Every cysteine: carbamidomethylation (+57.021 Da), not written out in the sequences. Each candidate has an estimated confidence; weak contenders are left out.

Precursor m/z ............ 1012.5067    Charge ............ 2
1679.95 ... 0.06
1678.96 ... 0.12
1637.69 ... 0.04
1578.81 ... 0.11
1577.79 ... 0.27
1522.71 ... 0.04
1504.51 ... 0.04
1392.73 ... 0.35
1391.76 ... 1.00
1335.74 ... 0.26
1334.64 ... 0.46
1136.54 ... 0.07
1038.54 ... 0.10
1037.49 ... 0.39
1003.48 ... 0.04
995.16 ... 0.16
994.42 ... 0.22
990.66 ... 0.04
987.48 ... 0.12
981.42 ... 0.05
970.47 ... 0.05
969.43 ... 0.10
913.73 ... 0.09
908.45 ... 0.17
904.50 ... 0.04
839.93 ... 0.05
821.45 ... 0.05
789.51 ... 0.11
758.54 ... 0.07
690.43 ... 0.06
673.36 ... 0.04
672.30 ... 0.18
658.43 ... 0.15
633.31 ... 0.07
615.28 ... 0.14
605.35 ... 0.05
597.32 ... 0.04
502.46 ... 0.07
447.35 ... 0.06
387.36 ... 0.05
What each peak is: y3 = 387.36; y4 = 502.46; y6 = 658.43; y7 = 821.45; y8 = 908.45; y9 = 1037.49; y10 = 1136.54; y12 = 1334.64; y13 = 1391.76; y14 = 1577.79; y14^2+ = 789.51; y15 = 1678.96; y15^2+ = 839.93; y16^2+ = 913.73; b4 = 447.35; b5 = 633.31; b6 = 690.43; b9 = 987.48; b14 = 1522.71; b15 = 1637.69; y16-H2O^2+ = 904.50; b5-H2O = 615.28; b6-H2O = 672.30; b9-H2O = 969.43; a5 = 605.35; precursor-H2O^2+ = 1003.48; b6-H2O isotope = 673.36; y9 isotope = 1038.54; y12 isotope = 1335.74; y13 isotope = 1392.73; y14 isotope = 1578.81; y15 isotope = 1679.95
Possible peptides:
1) TPFTWGPTVESYGVDVLR: confident, 99%
PTMs: none | Molecular formula: C94H138N22O28 | Cleavages seen: 12 of 17 | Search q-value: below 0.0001 | Neutral mass: 2022.999 Da | Stretches of unproven order: T1-P2, P7-T8, G13-V14, V16-R18

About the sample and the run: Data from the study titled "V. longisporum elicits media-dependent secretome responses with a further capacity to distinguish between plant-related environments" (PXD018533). Organism of origin: Verticillium longisporum. Digestion of the proteins employed trypsin. Acquired on LTQ Orbitrap Velos with CID. Expect fragment mass errors of up to 0.5 m/z.